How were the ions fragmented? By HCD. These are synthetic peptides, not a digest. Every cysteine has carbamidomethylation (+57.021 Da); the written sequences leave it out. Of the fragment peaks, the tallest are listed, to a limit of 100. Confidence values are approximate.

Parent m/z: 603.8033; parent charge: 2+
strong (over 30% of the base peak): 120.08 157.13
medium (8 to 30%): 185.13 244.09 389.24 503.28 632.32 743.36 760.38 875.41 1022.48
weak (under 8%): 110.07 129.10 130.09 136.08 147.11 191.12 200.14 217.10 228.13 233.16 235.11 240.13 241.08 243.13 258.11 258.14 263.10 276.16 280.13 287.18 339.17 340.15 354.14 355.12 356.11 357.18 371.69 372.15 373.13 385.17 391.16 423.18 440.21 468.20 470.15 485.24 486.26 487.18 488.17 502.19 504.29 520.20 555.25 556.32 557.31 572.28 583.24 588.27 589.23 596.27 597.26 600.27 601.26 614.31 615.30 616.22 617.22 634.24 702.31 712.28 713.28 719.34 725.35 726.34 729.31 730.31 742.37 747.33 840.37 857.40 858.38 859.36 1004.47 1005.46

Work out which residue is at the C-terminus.
Residue: lysine (K).

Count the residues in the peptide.
Peptide length = 10 residues.

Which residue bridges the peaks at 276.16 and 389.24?
A difference of 113.08 is observed; it matches leucine or isoleucine (L/I), residue mass 113.08.

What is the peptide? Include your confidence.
{"AIFDQENLEK": "99%"}

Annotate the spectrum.
157.13 (a2), 120.08 (immonium F), 1022.48 (y8), 185.13 (b2), 875.41 (y7), 503.28 (y4), 760.38 (y6), 743.36 (y6-17), 632.32 (y5), 244.09 (int. DQ), 389.24 (y3), 258.14 (y2-18), 276.16 (y2), 263.10 (int. FD), 147.11 (y1), 235.11 (int. FD-28), 355.12 (int. DQE-18), 391.16 (int. FDQ), 487.18 (int. DQEN), 357.18 (int. ENL), 258.11 (int. QE), 129.10 (y1-18), 373.13 (int. DQE), 520.20 (int. FDQE), 858.38 (y7-17), 372.15 (int. QEN), 228.13 (int. NL), 742.37 (y6-18), 130.09 (y1-17), 486.26 (y4-17), 614.31 (y5-18), 339.17 (int. ENL-18), 1005.46 (y8-17), 485.24 (int. QENL), 615.30 (y5-17), 200.14 (int. NL-28), 1004.47 (y8-18), 243.13 (int. LE), 857.40 (y7-18), 371.69 (y6-18^2), 354.14 (int. QEN-18)